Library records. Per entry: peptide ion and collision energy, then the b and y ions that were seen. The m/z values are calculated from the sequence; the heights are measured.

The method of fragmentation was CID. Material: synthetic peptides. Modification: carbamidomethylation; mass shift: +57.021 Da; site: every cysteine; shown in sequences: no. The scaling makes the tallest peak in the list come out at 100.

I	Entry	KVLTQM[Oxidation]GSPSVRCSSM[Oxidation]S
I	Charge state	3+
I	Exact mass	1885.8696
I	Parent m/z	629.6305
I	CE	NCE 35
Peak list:
228.171 3 "b2"
253.085 8 "y2"
340.117 9 "y3"
341.255 18 "b3"
359.202 5 "b6 2+"
372.144 11 "y6 2+"
387.713 2 "b7 2+"
421.678 6 "y7 2+"
427.149 5 "y4"
431.229 63 "b8 2+"
442.302 10 "b4"
465.194 4 "y8 2+"
513.721 100 "y9 2+"
523.271 14 "b10 2+"
557.237 11 "y10 2+"
570.361 14 "b5"
585.748 39 "y11 2+"
587.180 41 "y5"
650.856 33 "b12 2+"
659.265 10 "y12 2+"
717.396 7 "b6"
723.294 11 "y13 2+"
730.871 15 "b13 2+"
743.281 22 "y6"
773.818 12 "y14 2+"
774.387 65 "b14 2+"
774.418 65 "b7"
817.903 84 "b15 2+"
830.360 19 "y15 2+"
842.349 11 "y7"
861.450 61 "b8"
879.895 52 "y16 2+"
891.421 63 "b16 2+"
929.382 5 "y8"
958.503 2 "b9"
1026.434 49 "y9"
1045.535 2 "b10"
1113.466 2 "y10"
1144.603 3 "b11"
1170.488 1 "y11"
1317.523 1 "y12"
END

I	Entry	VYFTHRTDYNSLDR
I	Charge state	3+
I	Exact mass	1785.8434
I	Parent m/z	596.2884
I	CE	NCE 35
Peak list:
175.119 1 "y1"
202.119 1 "y3 2+"
263.139 7 "b2"
290.146 1 "y2"
302.656 1 "y5 2+"
324.661 1 "b5 2+"
384.188 1 "y6 2+"
402.711 2 "b6 2+"
403.230 2 "y3"
410.207 1 "b3"
441.701 1 "y7 2+"
453.235 1 "b7 2+"
490.262 4 "y4"
492.225 1 "y8 2+"
510.749 12 "b8 2+"
511.255 12 "b4"
570.276 7 "y9 2+"
592.280 1 "b9 2+"
604.305 2 "y5"
638.805 15 "y10 2+"
648.314 1 "b5"
649.302 3 "b10 2+"
689.329 29 "y11 2+"
692.818 1 "b11 2+"
749.360 1 "b12 2+"
762.863 100 "y12 2+"
767.368 8 "y6"
804.415 1 "b6"
806.873 11 "b13 2+"
844.395 16 "y13 2+"
882.395 1 "y7"
905.463 1 "b7"
983.443 1 "y8"
1020.490 1 "b8"
1139.544 1 "y9"
1183.553 1 "b9"
1497.712 1 "b12"
END

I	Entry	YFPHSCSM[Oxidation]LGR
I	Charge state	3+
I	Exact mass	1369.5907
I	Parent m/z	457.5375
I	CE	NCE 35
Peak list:
173.116 2 "y3 2+"
175.119 2 "y1"
232.140 1 "y2"
273.129 1 "b4 2+"
290.150 1 "y5 2+"
311.139 19 "b2"
316.645 1 "b5 2+"
345.224 3 "y3"
370.165 2 "y6 2+"
396.660 2 "b6 2+"
408.192 3 "b3"
413.681 4 "y7 2+"
440.176 14 "b7 2+"
482.210 2 "y8 2+"
492.260 2 "y4"
513.694 1 "b8 2+"
530.737 100 "y9 2+"
545.251 2 "b4"
570.236 2 "b9 2+"
579.292 2 "y5"
598.747 1 "b10 2+"
604.271 5 "y10 2+"
632.283 1 "b5"
739.323 1 "y6"
792.313 1 "b6"
826.355 2 "y7"
879.345 1 "b7"
1026.381 1 "b8"
END

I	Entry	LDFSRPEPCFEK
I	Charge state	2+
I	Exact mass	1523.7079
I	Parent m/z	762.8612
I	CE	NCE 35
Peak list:
229.118 1 "b2"
276.155 1 "y2"
376.187 1 "b3"
405.179 1 "y6 2+"
423.211 4 "b7 2+"
423.224 4 "y3"
453.705 1 "y7 2+"
463.219 1 "b4"
531.755 1 "y8 2+"
551.753 1 "b9 2+"
583.254 2 "y4"
619.320 11 "b5"
625.287 4 "b10 2+"
648.806 100 "y10 2+"
680.307 34 "y5"
689.808 6 "b11 2+"
716.373 1 "b6"
809.350 1 "y6"
845.415 32 "b7"
906.403 18 "y7"
942.468 2 "b8"
1062.504 2 "y8"
1102.499 6 "b9"
1149.536 1 "y9"
1249.567 8 "b10"
1296.604 1 "y10"
1378.610 12 "b11"
1411.631 1 "y11"
END

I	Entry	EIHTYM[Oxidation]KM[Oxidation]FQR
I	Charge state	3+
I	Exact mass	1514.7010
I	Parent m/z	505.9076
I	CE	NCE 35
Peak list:
175.119 4 "y1"
225.627 1 "y3 2+"
243.134 5 "b2"
299.144 18 "y4 2+"
303.178 4 "y2"
363.192 6 "y5 2+"
380.193 10 "b3"
396.173 2 "b6 2+"
436.710 9 "y6 2+"
450.246 9 "y3"
460.221 3 "b7 2+"
481.241 5 "b4"
518.241 24 "y7 2+"
533.738 1 "b8 2+"
568.765 100 "y8 2+"
597.281 17 "y4"
607.273 4 "b9 2+"
637.294 92 "y9 2+"
644.304 1 "b5"
671.302 1 "b10 2+"
725.376 1 "y5"
791.339 4 "b6"
872.412 1 "y6"
919.434 3 "b7"
END

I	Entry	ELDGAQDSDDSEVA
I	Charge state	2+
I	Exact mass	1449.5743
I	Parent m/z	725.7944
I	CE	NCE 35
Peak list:
243.134 2 "b2"
318.166 1 "y3"
358.161 3 "b3"
405.198 1 "y4"
486.219 6 "b5"
520.225 2 "y5"
614.278 19 "b6"
635.252 4 "y6"
816.337 5 "b8"
837.311 10 "y8"
931.364 4 "b9"
965.369 6 "y9"
1036.406 1 "y10"
1046.391 5 "b10"
1093.428 4 "y11"
1133.423 3 "b11"
1208.455 1 "y12"
1262.465 100 "b12"
END

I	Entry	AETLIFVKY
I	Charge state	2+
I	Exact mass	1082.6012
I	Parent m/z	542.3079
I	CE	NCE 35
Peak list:
182.081 50 "y1"
201.087 20 "b2"
302.135 13 "b3"
310.176 75 "y2"
335.202 1 "y5 2+"
391.744 1 "y6 2+"
409.245 22 "y3"
415.219 23 "b4"
442.268 7 "y7 2+"
451.771 33 "b8 2+"
506.789 2 "y8 2+"
528.303 84 "b5"
556.313 83 "y4"
669.397 51 "y5"
675.371 21 "b6"
774.440 100 "b7"
782.481 15 "y6"
883.529 58 "y7"
902.535 87 "b8"
1012.571 1 "y8"
END